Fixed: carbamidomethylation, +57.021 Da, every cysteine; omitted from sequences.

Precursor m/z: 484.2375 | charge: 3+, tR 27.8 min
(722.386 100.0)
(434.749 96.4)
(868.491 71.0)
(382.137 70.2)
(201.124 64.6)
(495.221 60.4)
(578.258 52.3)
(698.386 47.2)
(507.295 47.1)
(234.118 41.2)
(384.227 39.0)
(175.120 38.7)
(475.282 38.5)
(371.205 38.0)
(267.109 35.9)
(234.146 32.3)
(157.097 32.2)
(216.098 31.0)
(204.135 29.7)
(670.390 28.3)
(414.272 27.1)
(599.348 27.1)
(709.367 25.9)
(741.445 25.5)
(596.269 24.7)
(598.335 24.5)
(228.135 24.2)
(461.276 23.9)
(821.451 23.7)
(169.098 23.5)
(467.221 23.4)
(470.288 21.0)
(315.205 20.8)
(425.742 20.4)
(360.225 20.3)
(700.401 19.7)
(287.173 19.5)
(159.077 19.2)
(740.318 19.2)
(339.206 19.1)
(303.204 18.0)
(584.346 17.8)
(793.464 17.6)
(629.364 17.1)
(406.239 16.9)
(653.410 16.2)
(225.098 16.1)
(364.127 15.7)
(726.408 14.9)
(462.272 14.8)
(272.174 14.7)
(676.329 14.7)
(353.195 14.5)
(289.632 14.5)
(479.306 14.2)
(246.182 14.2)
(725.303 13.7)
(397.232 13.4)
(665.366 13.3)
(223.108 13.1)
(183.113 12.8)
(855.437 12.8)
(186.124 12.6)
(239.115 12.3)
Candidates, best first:
1. HEDITEQNLHSK: 99%
Formula: C60H95N19O23 | Monoisotopic mass: 1449.6848 Da | Mass error: +4.0 ppm | Intensity explained: 24% | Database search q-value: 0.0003 | Precursor neutral mass: 1449.691 Da | Order not fixed by the main ion series: H1-E2, E6-Q7, N8-L9, S11-K12
Explained peaks:
  234.146 y2
  239.115 a2
  267.109 b2
  289.632 b5-H2O^2+
  353.195 y3-H2O
  364.127 b3-H2O
  371.205 y3
  382.137 b3
  495.221 b4
  578.258 b5-H2O
  596.269 b5
  598.335 y5
  709.367 y6-NH3
  855.437 y7

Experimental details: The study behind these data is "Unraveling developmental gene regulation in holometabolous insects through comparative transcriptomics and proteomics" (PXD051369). Species sampled: Bombyx mori. The sample: material: whole animal; time: pupa, day 3 post-pupation; stage: pupa. The peptides result from digestion with trypsin. The spectra come from Orbitrap Exploris 480, and fragmentation was by HCD.